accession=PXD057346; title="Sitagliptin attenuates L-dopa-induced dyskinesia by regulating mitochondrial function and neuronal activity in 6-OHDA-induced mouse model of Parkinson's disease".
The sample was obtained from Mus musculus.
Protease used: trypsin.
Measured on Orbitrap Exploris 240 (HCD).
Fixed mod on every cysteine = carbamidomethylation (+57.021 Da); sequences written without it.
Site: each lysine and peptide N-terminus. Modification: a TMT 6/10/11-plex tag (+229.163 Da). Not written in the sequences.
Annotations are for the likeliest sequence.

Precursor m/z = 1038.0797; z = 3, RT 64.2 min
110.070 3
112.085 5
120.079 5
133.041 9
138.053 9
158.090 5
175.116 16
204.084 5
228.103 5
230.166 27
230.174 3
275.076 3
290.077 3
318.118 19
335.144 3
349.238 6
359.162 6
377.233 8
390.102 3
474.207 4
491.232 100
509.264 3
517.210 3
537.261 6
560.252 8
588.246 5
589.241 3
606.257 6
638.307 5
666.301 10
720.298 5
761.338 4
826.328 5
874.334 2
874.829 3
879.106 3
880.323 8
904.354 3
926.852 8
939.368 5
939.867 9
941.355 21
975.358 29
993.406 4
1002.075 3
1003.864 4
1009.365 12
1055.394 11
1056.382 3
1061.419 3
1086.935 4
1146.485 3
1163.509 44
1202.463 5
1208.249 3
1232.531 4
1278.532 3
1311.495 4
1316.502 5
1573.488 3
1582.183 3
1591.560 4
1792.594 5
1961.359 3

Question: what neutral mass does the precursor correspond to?
3111.217 Da, where the mass equals 3 times (m/z − 1.00728).

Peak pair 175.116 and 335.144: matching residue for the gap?
Subtraction gives 160.028, which matches the residue mass of cysteine (C) with carbamidomethylation (160.031).

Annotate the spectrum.
175.116 -> y1 +R | 335.144 -> y2 +C | 491.232 -> y4 +GV | 606.257 -> y5 +N(+0.98) | 720.298 -> y7 +GG | 880.323 -> y8 +C | 993.406 -> y9 +I | 1163.509 -> y11 +GL | 1278.532 -> y12 +N(+0.98) | 761.338 -> y14++ +RS | 377.233 -> b1 +F | 537.261 -> b2 +C | 666.301 -> b3 +E | 826.328 -> b4 +C | 941.355 -> b5 +D | 1055.394 -> b6 +N | 1202.463 -> b7 +F | 1316.502 -> b8 +N | 1591.560 -> b10 +CD | 874.334 -> b11++ +R | 975.358 -> b13++ +SN(+0.98) | 1003.864 -> b14++ +G | 1311.495 -> b20++ | 158.090 -> y1-NH3 | 318.118 -> y2-NH3 | 474.207 -> y4-NH3 | 1146.485 -> y11-NH3 | 349.238 -> a1 | 509.264 -> a2 | 638.307 -> a3 | 275.076 -> internal-NC | 290.077 -> internal-CE | 359.162 -> internal-DRS | 390.102 -> internal-CDN | 112.085 -> imm(R-NH3) | 120.079 -> imm(F) | 133.041 -> imm(C(cam)) | 230.166 -> whole tag | 874.829 -> b11++ isotope

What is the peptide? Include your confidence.
* FCECDNFNCDRSN(+0.98)GLICGGN(+0.98)GVCR: very strong, 99%

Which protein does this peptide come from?
Integrin beta-1 (Itgb1, P09055), residues 552 to 575.

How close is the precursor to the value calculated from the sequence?
A theoretical m/z of 1038.0928 puts the error at -12.6 ppm.

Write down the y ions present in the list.
y1, y2, y4, y5, y7, y8, y9, y11, y12 and y14.

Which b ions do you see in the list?
b1, b2, b3, b4, b5, b6, b7, b8, b10, b11, b13, b14 and b20.